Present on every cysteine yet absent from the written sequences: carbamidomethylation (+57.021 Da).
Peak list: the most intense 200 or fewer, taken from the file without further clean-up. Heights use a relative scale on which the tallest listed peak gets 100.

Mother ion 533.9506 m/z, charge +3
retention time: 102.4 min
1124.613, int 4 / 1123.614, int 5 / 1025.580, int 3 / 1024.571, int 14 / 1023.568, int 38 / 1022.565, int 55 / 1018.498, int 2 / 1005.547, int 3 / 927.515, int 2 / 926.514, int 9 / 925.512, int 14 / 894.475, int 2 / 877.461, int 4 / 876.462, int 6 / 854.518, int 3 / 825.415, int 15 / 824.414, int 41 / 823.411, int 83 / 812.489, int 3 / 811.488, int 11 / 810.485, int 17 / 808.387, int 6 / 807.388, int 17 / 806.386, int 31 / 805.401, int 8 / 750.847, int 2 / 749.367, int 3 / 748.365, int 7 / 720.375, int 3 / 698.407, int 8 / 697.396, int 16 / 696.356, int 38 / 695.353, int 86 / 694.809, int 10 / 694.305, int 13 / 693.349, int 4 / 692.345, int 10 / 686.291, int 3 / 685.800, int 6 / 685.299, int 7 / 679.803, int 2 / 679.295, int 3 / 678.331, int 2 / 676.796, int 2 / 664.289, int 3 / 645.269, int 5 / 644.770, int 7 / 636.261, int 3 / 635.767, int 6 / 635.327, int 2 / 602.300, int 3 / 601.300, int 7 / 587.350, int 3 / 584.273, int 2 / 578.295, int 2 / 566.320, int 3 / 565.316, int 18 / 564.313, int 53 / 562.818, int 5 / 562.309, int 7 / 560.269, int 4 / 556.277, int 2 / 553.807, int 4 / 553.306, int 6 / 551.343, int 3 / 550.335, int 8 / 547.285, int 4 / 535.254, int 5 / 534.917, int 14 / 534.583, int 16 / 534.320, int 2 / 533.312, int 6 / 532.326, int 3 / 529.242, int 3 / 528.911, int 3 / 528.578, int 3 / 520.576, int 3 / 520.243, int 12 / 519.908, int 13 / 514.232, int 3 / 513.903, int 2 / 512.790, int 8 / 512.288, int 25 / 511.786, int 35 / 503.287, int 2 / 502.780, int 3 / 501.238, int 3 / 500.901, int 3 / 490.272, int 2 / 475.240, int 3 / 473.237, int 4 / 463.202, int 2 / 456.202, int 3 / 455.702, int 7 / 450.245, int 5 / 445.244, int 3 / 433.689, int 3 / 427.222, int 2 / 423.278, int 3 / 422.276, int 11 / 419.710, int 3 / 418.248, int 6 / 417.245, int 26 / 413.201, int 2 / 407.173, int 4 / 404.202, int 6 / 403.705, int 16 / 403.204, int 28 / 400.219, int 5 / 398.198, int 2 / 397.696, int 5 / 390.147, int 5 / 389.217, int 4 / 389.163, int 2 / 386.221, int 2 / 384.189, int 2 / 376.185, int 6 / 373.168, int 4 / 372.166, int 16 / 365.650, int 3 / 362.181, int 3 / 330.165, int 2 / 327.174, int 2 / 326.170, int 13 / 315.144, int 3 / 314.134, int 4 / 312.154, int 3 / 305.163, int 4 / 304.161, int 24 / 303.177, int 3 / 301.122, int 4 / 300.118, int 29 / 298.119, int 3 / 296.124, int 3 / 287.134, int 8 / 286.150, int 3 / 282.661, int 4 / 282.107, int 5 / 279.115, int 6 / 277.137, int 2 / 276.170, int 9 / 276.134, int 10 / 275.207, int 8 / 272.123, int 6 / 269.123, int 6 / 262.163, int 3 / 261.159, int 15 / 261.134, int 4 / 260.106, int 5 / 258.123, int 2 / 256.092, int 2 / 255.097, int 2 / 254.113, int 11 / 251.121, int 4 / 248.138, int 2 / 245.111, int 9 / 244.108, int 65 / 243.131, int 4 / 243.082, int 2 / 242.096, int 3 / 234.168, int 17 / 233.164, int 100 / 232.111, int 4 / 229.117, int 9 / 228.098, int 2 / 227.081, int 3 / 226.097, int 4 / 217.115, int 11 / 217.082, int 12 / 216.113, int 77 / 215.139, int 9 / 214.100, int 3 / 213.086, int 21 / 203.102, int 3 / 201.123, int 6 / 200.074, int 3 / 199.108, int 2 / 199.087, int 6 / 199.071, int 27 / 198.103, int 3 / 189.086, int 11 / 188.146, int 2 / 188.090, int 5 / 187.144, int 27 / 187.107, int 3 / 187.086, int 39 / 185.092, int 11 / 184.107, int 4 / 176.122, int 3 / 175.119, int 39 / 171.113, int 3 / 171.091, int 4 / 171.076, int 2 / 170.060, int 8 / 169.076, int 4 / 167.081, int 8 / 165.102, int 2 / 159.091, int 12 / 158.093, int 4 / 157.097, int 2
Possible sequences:
  FIDTTPDLFQFKK 99%
Molecular formula: C77H114N16O21
Error: -2.8 ppm
Matched intensity: 27%
Cleavages seen: 10 of 12
From protein: Pyruvate carboxylase (pyc, Q5LU87)
Species: Ruegeria pomeroyi
Measured neutral mass: 1598.830 Da
Order not shown by the fragments: F1-I2
Matched peaks:
233.164  a(2)
234.168  a(2) M+1
261.159  b(2)
262.163  b(2) M+1
275.207  y(2)
296.124  int TPD-H2O
312.154  int IDT-H2O
314.134  int TPD
326.170  int PDL
327.174  int PDL M+1
330.165  int IDT
376.185  b(3)
389.217  int LFQ
422.276  y(3)
423.278  y(3) M+1
473.237  int PDLF
502.780  y(8)-H2O++
503.287  y(8)-H2O++ M+1
511.786  y(8)++
512.288  y(8)++ M+1
512.790  y(8)++ M+2
532.326  y(4)-H2O
550.335  y(4)
551.343  y(4) M+1
553.306  y(9)-H2O++
553.807  y(9)-H2O++ M+1
560.269  b(5)-H2O
562.309  y(9)++
601.300  int PDLFQ
602.300  int PDLFQ M+1
697.396  y(5)
748.365  int PDLFQF
749.367  int PDLFQF M+1
810.485  y(6)
811.488  y(6) M+1
812.489  y(6) M+2
925.512  y(7)
926.514  y(7) M+1
927.515  y(7) M+2
1005.547  y(8)-NH3
1022.565  y(8)
1023.568  y(8) M+1
1024.571  y(8) M+2
1025.580  y(8) M+3
1123.614  y(9)
1124.613  y(9) M+1

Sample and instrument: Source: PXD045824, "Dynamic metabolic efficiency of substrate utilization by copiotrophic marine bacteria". Organisms in this study: Alteromonas macleodii and Ruegeria pomeroyi DSS-3. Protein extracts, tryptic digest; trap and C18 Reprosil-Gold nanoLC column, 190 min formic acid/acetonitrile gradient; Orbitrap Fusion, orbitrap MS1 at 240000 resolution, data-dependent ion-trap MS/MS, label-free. The sample: strain: DSS-3; material: cells; medium: acetate. Peptides were produced with trypsin as the protease. Which instrument? Orbitrap Fusion.